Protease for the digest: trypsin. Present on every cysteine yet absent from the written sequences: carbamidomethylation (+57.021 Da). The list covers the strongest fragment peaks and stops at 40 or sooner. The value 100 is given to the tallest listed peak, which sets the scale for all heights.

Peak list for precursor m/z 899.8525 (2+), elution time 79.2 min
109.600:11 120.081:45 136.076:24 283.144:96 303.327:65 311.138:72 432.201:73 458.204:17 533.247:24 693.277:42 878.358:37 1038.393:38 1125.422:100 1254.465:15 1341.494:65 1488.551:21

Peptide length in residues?
Peptide length = 14 residues.

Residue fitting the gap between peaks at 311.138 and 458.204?
That is a gap of 147.066, so it matches phenylalanine (F) (residue mass 147.068).

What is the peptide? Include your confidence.
FYFSESCGQCTPCR 99%

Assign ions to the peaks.
F immonium 120.081 | Y immonium 136.076 | a2 283.144 | b2 311.138 | y3 432.201 | b3 458.204 | y4 533.247 | y5 693.277 | y7 878.358 | y8 1038.393 | y9 1125.422 | y10 1254.465 | y11 1341.494 | y12 1488.551